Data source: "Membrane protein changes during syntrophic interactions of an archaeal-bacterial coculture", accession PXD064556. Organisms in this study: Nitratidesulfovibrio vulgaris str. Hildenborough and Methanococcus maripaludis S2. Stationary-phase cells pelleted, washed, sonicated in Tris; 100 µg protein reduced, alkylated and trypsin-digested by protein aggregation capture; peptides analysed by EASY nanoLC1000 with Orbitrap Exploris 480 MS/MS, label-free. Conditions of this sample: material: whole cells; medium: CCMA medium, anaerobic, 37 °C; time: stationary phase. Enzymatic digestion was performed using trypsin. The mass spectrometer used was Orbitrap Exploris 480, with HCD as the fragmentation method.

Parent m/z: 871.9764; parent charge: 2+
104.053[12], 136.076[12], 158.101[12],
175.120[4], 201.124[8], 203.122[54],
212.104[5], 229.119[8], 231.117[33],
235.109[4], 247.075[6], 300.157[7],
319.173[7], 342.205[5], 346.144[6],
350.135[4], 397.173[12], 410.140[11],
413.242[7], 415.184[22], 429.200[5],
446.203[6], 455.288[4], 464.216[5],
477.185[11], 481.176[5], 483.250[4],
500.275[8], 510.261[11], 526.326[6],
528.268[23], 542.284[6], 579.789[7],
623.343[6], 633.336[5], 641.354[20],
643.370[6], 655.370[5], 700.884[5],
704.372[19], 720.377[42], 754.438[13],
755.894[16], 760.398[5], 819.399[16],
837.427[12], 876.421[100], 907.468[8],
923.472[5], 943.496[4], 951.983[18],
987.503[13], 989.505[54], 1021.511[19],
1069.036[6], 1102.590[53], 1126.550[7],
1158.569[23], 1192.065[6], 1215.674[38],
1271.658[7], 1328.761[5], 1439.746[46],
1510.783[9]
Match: EVADIILLGDANTVGSR - very strong
Modifications: none
Molecular formula: C74H127N21O27
Calculated mass: 1741.9210 Da
Precursor mass error: +9.9 ppm
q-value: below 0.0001
Organism: Nitratidesulfovibrio vulgaris
Observed mass: 1741.938 Da
Ion assignments: 876.42 (y(9)+), 989.51 (y(10)+), 1102.59 (y(11)+), 1215.67 (y(12)+), 528.27 (b(5)+), 415.18 (b(4)+), 641.35 (b(6)+), 704.37 (y(7)+), 819.40 (y(8)+), 754.44 (b(7)+), 397.17 (b(4)-H2O+), 510.26 (b(5)-H2O+), 500.28 (a(5)+), 201.12 (a(2)+), 229.12 (b(2)+), 300.16 (b(3)+), 319.17 (y(3)+), 413.24 (internal ADII), 623.34 (b(6)-H2O+), 633.34 (y(6)+), 1328.76 (y(13)+), 342.21 (internal DII), 175.12 (y(1)+), 455.29 (internal DIIL)
Likely interfering peptide: MVMDYAGTAYAPALHNFNELTQR (3+, m/z 871.75): 231.12 (b(2)+), 477.19 (b(4)+), 760.40 (y(6)+), 907.47 (y(7)+), 1021.51 (y(8)+), 1158.57 (y(9)+), 1271.66 (y(10)+), 1439.75 (y(12)+), 1510.78 (y(13)+)